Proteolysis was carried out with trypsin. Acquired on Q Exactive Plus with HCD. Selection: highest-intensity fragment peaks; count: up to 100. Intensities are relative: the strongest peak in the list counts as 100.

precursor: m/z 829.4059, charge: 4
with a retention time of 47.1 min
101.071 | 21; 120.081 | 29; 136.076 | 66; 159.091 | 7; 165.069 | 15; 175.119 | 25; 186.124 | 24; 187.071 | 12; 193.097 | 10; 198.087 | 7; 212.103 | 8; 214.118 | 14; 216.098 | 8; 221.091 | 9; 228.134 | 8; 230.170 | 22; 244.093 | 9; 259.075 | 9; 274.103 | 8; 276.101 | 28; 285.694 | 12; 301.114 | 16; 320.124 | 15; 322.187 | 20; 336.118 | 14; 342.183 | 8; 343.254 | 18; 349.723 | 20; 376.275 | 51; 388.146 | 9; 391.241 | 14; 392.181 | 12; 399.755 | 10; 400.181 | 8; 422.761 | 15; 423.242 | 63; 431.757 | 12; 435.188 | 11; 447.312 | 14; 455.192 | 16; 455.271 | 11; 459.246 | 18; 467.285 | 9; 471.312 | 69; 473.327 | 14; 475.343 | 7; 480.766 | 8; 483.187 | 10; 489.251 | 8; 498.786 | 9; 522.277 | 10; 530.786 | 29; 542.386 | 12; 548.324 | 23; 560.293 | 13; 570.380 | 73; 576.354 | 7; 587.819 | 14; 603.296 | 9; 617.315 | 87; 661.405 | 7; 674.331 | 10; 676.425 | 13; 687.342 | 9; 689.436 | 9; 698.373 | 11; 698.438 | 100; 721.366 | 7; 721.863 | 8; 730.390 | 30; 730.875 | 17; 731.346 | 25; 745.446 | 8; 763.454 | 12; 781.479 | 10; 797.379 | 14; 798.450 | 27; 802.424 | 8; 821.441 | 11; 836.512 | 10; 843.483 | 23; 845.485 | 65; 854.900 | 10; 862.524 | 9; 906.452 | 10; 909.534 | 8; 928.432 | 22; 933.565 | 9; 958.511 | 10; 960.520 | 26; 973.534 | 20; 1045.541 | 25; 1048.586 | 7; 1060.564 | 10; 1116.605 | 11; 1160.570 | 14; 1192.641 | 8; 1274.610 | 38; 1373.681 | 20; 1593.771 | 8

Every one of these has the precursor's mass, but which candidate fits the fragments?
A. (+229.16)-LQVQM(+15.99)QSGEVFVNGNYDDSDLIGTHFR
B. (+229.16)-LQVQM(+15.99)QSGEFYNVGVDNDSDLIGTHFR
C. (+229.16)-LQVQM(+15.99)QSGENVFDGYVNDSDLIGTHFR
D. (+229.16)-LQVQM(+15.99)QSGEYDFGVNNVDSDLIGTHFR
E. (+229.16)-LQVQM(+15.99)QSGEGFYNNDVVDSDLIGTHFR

Option C. The matched b and y ions number 17 for A, 18 for B, 22 for C, 19 for D and 17 for E.

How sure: 99%
Identified fragments: 175.12 y1, 322.19 y2, 459.25 y3, 560.29 y4, 617.32 y5, 843.48 y7, 958.51 y8, 1045.54 y9, 1160.57 y10, 1274.61 y11, 1373.68 y12, 687.34 y12++, 1593.77 y14, 797.38 y14++, 854.90 y15++, 928.43 y16++, 343.25 b1, 471.31 b2, 570.38 b3, 698.44 b4, 973.53 b6, 1060.56 b7, 781.48 b5-CH4SO, 909.53 b6-CH4SO, 542.39 a3, 186.12 internal NV-CO, 187.07 internal GE, 193.10 internal GY-CO, 198.09 internal QS-H2O, 214.12 internal NV, 216.10 internal QS, 221.09 internal GY, 228.13 internal QV, 244.09 internal EN, 274.10 internal SGE, 276.10 internal QM(+15.99), 301.11 internal GEN, 320.12 internal FDG, 336.12 internal DGY, 388.15 internal SGEN, 400.18 internal GENV, 435.19 internal DGYV, 483.19 internal FDGY, 101.07 Q immonium, 120.08 F immonium, 136.08 Y immonium, 230.17 tag ion